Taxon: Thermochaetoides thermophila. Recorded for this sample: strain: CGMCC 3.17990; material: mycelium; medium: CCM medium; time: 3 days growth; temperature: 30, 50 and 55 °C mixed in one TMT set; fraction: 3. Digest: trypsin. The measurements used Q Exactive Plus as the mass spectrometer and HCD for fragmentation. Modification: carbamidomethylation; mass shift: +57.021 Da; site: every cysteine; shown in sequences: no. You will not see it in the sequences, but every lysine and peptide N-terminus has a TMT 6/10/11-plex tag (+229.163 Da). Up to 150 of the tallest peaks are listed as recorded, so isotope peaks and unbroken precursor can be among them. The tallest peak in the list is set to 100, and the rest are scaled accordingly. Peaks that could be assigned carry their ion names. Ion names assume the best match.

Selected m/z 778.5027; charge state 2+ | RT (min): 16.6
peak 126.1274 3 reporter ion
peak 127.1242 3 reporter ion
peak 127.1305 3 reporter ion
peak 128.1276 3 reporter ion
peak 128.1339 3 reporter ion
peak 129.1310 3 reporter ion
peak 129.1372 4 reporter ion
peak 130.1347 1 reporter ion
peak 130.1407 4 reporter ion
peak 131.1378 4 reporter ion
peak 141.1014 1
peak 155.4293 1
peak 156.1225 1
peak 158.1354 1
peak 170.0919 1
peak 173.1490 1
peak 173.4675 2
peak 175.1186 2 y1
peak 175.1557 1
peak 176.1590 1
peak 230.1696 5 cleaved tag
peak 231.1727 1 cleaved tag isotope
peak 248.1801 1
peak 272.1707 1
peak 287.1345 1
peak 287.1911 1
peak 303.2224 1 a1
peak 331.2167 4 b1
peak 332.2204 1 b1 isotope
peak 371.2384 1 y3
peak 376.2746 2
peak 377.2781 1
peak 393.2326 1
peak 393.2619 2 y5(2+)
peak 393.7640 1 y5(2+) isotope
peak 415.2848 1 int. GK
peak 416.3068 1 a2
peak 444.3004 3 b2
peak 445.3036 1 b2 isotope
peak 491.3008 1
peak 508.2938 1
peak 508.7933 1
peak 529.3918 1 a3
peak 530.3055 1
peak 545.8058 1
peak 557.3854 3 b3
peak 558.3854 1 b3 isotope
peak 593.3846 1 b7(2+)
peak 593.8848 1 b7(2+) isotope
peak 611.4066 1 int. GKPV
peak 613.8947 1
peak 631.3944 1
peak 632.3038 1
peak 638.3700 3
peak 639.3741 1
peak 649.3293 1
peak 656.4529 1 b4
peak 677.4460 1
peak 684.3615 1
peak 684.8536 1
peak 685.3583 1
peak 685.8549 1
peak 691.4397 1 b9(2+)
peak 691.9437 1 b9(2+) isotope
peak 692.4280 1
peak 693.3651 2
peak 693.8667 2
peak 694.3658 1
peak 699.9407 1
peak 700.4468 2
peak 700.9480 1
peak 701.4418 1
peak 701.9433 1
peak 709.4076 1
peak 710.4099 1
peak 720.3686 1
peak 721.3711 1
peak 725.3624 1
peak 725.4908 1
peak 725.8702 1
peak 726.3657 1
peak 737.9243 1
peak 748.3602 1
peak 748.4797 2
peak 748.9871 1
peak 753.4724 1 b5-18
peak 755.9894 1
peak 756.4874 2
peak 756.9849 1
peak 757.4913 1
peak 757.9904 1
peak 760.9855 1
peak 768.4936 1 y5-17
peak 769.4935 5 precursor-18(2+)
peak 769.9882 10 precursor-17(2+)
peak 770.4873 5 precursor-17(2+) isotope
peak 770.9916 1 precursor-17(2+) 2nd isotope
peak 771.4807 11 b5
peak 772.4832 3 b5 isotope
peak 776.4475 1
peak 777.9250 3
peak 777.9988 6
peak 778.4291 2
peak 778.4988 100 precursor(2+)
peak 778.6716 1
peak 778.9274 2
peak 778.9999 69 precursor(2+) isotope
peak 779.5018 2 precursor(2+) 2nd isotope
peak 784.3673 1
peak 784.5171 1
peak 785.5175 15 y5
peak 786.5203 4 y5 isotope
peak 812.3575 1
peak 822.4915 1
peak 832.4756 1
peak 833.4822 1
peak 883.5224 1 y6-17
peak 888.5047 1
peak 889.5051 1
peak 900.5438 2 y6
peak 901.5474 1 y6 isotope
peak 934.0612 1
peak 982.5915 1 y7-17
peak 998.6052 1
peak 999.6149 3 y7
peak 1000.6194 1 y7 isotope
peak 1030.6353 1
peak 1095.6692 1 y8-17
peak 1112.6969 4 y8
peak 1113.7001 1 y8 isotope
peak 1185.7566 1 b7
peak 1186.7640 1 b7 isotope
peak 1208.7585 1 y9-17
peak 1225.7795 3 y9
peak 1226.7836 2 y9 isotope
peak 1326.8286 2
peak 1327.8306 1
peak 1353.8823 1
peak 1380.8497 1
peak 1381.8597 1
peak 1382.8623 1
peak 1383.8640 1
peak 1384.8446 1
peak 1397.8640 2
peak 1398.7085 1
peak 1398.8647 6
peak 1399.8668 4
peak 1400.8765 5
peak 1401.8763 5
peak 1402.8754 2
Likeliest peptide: TIIVN(deam)GKPVR, firm
Modifications: deamidation on N5; Chemical formula: C65[13C]8H128N16[15N]2O18; Theoretical neutral mass: 1554.9863 Da; Cleavages seen: 7 of 9; Taxon: Chaetomium thermophilum; Precursor neutral mass: 1554.991 Da; Order not shown by the fragments: G6-K7, P8-V9